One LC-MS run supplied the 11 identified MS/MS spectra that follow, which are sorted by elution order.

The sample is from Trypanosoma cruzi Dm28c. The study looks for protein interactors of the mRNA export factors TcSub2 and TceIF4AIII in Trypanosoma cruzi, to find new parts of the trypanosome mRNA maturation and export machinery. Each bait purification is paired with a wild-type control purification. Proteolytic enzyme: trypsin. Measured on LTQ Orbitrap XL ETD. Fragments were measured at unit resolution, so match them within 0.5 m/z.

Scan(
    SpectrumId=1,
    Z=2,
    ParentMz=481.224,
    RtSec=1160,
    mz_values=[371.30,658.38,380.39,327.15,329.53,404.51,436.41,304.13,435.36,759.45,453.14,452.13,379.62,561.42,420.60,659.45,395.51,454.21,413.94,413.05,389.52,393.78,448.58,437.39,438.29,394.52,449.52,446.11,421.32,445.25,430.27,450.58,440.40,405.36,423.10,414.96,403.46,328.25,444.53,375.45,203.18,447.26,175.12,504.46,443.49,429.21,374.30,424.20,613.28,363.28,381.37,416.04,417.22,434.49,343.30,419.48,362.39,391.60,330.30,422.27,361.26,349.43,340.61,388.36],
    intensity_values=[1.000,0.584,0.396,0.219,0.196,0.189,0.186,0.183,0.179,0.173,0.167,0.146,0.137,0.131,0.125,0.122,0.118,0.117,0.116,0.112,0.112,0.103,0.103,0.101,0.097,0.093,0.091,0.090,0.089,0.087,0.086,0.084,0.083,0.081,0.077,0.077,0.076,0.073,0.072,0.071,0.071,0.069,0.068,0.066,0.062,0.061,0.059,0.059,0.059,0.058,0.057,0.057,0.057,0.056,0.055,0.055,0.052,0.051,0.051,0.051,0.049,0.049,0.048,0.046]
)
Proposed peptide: AMTPGEEAR (99%)
Molecular formula: C38H64N12O15S
Theoretical neutral mass: 960.4335 Da
Explained intensity: 37%
Labelled peaks: 203.18 b2; 304.13 b3; 371.30 y7-H2O++; 375.45 y3; 380.39 y7++; 440.40 b5-H2O; 561.42 y5; 658.38 y6; 659.45 y6 M+1; 759.45 y7

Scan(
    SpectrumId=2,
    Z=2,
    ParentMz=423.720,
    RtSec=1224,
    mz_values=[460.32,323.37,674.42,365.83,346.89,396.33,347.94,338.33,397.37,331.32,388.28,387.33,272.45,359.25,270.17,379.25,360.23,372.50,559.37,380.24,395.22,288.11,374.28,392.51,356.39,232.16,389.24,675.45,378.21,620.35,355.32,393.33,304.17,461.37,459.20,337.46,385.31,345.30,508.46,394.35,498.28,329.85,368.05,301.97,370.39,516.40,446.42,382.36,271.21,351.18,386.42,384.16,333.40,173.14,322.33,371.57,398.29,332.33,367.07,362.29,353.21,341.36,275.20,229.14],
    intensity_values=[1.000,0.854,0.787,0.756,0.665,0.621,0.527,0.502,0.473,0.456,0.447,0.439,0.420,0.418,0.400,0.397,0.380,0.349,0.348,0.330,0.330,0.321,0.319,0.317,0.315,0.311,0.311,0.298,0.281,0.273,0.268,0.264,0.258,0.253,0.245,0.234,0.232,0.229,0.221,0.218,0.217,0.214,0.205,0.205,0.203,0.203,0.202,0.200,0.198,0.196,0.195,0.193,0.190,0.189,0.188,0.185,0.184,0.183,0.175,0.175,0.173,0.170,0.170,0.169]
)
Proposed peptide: ATDVEVGR (99%)
Molecular formula: C34H59N11O14
Theoretical neutral mass: 845.4243 Da
Explained intensity: 26%
Labelled peaks: 173.14 b2; 232.16 y2; 270.17 b3-H2O; 288.11 b3; 331.32 y3; 387.33 b4; 388.28 y7++; 460.32 y4; 461.37 y4 M+1; 498.28 b5-H2O; 559.37 y5; 674.42 y6; 675.45 y6 M+1

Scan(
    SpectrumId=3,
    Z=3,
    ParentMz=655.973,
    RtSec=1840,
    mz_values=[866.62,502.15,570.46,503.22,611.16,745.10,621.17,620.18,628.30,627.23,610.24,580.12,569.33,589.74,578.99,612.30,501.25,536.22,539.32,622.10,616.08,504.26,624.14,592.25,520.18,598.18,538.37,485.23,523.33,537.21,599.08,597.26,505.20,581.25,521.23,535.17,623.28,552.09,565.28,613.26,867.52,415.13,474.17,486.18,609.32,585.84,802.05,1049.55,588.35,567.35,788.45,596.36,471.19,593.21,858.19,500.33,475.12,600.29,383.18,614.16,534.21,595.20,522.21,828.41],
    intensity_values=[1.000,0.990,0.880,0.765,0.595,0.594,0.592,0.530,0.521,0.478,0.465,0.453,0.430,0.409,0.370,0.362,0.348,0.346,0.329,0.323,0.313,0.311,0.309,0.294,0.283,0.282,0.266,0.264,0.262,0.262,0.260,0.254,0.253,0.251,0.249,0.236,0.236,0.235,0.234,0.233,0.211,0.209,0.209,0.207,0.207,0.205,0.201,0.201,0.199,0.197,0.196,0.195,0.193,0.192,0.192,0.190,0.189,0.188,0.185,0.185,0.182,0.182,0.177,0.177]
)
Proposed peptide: SM[Oxidation]ENPNVTKDELSAATDK (90%)
Molecular formula: C79H132N22O34S
Theoretical neutral mass: 1964.8997 Da
Explained intensity: 18%
Labelled peaks: 535.17 y15+++; 539.32 y10++; 589.74 y11++; 592.25 y6; 627.23 y17+++; 745.10 y14++; 788.45 b7; 802.05 y15++; 866.62 y16++

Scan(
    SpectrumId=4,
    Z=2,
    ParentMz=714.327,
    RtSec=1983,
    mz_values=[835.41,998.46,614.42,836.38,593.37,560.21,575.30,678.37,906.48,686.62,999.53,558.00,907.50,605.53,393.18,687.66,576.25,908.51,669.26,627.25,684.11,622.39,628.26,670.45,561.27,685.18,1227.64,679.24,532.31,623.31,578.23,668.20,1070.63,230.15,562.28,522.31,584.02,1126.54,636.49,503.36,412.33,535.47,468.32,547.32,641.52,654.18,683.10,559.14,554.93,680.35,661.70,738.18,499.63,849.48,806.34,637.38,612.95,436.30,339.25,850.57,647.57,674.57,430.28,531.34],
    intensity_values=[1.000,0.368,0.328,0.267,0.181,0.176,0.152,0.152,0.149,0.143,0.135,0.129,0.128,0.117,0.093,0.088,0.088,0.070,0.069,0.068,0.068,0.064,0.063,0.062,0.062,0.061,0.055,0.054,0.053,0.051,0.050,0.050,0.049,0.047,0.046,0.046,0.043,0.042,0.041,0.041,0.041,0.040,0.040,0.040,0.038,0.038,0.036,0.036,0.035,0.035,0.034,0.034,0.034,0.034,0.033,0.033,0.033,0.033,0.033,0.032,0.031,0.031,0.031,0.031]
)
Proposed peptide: TVTQYPTDEMSR (99%)
Molecular formula: C59H94N16O23S
Theoretical neutral mass: 1426.6398 Da
Explained intensity: 52%
Labelled peaks: 393.18 y3; 412.33 b4-H2O; 430.28 b4; 522.31 y4; 575.30 b5-H2O; 593.37 b5; 605.53 y10-H2O++; 614.42 y10++; 835.41 y7; 836.38 y7 M+1; 906.48 b8; 998.46 y8; 999.53 y8 M+1; 1126.54 y9; 1227.64 y10

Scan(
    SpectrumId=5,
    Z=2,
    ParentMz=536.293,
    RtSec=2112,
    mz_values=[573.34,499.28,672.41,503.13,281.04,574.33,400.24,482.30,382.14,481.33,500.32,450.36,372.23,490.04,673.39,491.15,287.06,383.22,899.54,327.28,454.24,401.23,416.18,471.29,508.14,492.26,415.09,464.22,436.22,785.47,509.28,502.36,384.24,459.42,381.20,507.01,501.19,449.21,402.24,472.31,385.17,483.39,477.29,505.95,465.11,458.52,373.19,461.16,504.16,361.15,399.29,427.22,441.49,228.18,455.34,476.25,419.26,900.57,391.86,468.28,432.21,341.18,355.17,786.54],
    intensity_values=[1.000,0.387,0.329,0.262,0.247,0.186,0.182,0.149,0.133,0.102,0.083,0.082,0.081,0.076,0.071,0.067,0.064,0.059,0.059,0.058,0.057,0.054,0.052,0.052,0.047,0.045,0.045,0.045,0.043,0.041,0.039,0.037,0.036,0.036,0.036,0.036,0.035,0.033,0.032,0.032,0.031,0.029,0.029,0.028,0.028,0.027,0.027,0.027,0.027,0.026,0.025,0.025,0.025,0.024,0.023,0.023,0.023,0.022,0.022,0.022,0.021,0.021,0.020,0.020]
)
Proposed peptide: TANLVPDSVR (99%)
Molecular formula: C45H78N14O16
Theoretical neutral mass: 1070.5720 Da
Explained intensity: 60%
Labelled peaks: 361.15 y3; 372.23 a4; 382.14 b4-H2O; 400.24 b4; 401.23 b4 M+1; 450.36 y8++; 476.25 y4; 481.33 b5-H2O; 482.30 b5-NH3; 483.39 b5-NH3 M+1; 499.28 b5; 500.32 b5 M+1; 573.34 y5; 574.33 y5 M+1; 672.41 y6; 673.39 y6 M+1; 785.47 y7; 786.54 y7 M+1; 899.54 y8; 900.57 y8 M+1

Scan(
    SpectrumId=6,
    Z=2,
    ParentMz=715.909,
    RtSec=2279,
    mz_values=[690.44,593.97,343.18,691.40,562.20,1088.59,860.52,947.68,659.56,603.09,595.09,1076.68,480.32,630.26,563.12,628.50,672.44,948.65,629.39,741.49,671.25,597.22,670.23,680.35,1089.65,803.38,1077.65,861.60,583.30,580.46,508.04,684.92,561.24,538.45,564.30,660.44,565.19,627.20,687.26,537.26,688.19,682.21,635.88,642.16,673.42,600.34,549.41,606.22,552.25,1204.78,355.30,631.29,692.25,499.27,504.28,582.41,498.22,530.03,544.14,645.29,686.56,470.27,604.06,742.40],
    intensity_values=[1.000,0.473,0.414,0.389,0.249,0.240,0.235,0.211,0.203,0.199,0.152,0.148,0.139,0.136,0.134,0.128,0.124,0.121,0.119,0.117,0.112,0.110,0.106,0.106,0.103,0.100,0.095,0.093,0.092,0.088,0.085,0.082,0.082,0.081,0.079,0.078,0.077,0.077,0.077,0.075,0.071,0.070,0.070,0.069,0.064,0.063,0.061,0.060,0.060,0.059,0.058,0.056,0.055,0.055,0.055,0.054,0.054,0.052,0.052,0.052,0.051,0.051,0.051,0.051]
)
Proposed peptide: ILQESGLPLHPAR (99%)
Molecular formula: C64H107N19O18
Theoretical neutral mass: 1429.8041 Da
Explained intensity: 51%
Labelled peaks: 343.18 y3; 355.30 b3; 480.32 y4; 600.34 a6; 603.09 y11++; 628.50 b6; 659.56 y12++; 690.44 y6; 691.40 y6 M+1; 741.49 b7; 742.40 b7 M+1; 803.38 y7; 860.52 y8; 861.60 y8 M+1; 947.68 y9; 948.65 y9 M+1; 1076.68 y10; 1077.65 y10 M+1; 1088.59 b10; 1089.65 b10 M+1; 1204.78 y11

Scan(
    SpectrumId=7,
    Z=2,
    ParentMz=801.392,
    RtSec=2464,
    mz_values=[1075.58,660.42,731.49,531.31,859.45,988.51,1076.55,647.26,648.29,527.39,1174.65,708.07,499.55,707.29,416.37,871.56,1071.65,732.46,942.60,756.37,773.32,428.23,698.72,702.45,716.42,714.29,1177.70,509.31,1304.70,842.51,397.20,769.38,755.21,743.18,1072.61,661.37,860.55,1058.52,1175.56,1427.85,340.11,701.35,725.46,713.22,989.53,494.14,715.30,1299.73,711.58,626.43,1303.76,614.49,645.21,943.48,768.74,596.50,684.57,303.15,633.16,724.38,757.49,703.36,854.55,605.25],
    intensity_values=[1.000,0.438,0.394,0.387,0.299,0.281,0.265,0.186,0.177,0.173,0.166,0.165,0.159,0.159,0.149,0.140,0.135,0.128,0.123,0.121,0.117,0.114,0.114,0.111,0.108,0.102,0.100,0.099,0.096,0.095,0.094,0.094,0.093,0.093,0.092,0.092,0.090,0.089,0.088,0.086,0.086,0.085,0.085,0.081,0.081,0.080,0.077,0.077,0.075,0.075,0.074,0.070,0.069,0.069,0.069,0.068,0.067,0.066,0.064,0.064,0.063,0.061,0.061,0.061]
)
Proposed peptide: GLQEVSEQAEDLQR (99%)
Molecular formula: C65H108N20O27
Theoretical neutral mass: 1600.7693 Da
Explained intensity: 65%
Labelled peaks: 303.15 y2; 416.37 y3; 428.23 b4; 509.31 b5-H2O; 527.39 b5; 531.31 y4; 596.50 b6-H2O; 614.49 b6; 660.42 y5; 661.37 y5 M+1; 716.42 y12++; 725.46 b7-H2O; 731.49 y6; 732.46 y6 M+1; 842.51 y7-NH3; 854.55 b8-NH3; 859.45 y7; 860.55 y7 M+1; 871.56 b8; 942.60 b9; 943.48 b9 M+1; 988.51 y8; 989.53 y8 M+1; 1058.52 y9-NH3; 1071.65 b10; 1072.61 b10 M+1; 1075.58 y9; 1076.55 y9 M+1; 1174.65 y10; 1175.56 y10 M+1; 1299.73 b12; 1303.76 y11; 1427.85 b13

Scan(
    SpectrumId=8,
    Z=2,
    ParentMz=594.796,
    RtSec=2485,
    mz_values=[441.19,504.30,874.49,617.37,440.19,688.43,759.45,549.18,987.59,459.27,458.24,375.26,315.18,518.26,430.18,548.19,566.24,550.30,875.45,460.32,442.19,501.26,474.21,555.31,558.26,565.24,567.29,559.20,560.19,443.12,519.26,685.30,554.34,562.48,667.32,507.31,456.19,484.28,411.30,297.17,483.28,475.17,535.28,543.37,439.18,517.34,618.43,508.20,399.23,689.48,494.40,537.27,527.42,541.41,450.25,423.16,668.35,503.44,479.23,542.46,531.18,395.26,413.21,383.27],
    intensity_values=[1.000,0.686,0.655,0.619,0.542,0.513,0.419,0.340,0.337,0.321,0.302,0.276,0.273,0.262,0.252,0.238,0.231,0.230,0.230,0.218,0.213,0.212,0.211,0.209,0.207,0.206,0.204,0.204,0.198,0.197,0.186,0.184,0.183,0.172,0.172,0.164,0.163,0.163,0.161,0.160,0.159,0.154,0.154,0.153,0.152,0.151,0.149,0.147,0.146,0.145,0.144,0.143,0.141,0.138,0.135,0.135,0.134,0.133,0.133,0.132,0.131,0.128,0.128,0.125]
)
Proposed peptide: NSLDAALEEAR (99%)
Molecular formula: C48H81N15O20
Theoretical neutral mass: 1187.5782 Da
Explained intensity: 40%
Labelled peaks: 297.17 b3-H2O; 315.18 b3; 375.26 y3; 413.21 b4-NH3; 430.18 b4; 483.28 b5-H2O; 484.28 b5-NH3; 494.40 y9++; 501.26 b5; 504.30 y4; 554.34 b6-H2O; 555.31 b6-NH3; 617.37 y5; 618.43 y5 M+1; 685.30 b7; 688.43 y6; 689.48 y6 M+1; 759.45 y7; 874.49 y8; 875.45 y8 M+1; 987.59 y9

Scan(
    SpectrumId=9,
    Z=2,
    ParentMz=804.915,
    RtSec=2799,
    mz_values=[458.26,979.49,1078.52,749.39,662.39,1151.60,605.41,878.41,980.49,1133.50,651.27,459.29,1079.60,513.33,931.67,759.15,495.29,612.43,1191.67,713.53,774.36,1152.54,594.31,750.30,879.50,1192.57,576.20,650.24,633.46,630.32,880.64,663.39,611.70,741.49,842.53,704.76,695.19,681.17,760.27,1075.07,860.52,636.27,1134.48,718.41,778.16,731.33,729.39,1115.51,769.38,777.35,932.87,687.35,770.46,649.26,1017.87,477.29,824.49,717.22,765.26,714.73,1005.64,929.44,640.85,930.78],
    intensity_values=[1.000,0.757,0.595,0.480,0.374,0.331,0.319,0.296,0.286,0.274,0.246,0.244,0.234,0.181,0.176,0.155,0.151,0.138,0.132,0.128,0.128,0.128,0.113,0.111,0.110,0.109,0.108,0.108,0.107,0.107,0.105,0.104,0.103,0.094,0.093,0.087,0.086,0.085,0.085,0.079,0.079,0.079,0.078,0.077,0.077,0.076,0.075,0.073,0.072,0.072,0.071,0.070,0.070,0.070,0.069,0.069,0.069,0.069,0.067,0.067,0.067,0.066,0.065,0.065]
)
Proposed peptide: AGTSTIVTESGFPSVR (99%)
Molecular formula: C69H113N19O25
Theoretical neutral mass: 1607.8155 Da
Explained intensity: 65%
Labelled peaks: 458.26 y4; 459.29 y4 M+1; 513.33 b6-H2O; 605.41 y5; 612.43 b7-H2O; 630.32 b7; 662.39 y6; 663.39 y6 M+1; 749.39 y7; 750.30 y7 M+1; 769.38 y15++; 842.53 b9-H2O; 878.41 y8; 879.50 y8 M+1; 929.44 b10-H2O; 979.49 y9; 980.49 y9 M+1; 1078.52 y10; 1079.60 y10 M+1; 1133.50 b12-H2O; 1134.48 b12-H2O M+1; 1151.60 b12; 1152.54 b12 M+1; 1191.67 y11; 1192.57 y11 M+1

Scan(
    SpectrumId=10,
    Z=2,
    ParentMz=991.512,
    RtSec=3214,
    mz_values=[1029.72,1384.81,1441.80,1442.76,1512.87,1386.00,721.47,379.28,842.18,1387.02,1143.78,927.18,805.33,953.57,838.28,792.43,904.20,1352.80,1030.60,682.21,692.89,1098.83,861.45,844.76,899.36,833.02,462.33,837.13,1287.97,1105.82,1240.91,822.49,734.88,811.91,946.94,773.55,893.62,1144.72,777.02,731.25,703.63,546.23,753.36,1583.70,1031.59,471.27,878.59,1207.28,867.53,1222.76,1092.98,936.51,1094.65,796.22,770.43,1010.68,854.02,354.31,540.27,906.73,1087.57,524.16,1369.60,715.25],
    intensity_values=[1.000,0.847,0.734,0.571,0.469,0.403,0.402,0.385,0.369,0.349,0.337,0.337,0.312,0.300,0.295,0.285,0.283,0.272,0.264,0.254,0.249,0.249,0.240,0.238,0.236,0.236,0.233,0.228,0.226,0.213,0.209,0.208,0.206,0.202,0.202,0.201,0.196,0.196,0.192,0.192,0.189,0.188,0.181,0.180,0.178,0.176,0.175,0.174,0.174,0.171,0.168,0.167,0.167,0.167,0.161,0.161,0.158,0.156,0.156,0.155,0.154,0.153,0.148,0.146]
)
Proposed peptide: DALVAAGPGSNPELLTATER (90%)
Molecular formula: C84H140N24O31
Theoretical neutral mass: 1981.0116 Da
Explained intensity: 39%
Labelled peaks: 692.89 y13++; 721.47 y14++; 792.43 y16++; 842.18 y17++; 936.51 b11-NH3; 953.57 b11; 1029.72 y9; 1030.60 y9 M+1; 1143.78 y10; 1144.72 y10 M+1; 1384.81 y13; 1386.00 y13 M+1; 1441.80 y14; 1442.76 y14 M+1; 1512.87 y15

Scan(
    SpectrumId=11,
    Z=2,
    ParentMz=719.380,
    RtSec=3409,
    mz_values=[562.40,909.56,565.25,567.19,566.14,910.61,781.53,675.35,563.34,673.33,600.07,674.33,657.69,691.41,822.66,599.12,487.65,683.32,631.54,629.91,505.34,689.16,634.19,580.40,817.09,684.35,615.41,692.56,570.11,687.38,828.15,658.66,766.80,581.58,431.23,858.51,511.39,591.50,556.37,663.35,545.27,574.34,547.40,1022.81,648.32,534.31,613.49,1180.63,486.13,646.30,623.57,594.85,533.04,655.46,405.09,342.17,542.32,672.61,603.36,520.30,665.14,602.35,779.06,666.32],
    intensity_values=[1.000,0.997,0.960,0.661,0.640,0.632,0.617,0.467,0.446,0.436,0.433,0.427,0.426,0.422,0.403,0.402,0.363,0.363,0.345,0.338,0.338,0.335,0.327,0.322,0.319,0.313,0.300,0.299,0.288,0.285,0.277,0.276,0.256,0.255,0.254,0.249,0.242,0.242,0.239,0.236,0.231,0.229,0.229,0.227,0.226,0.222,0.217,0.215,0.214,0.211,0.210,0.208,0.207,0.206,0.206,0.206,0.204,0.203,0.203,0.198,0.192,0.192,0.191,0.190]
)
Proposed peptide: TGVGTLSIFGAQMR (90%)
Molecular formula: C62H104N18O19S
Theoretical neutral mass: 1436.7446 Da
Explained intensity: 25%
Labelled peaks: 505.34 y4; 511.39 b6-H2O; 545.27 y5-NH3; 562.40 y5; 563.34 y5 M+1; 691.41 y6-H2O; 822.66 y7; 858.51 b9-H2O; 909.56 y8; 910.61 y8 M+1; 1022.81 y9; 1180.63 y11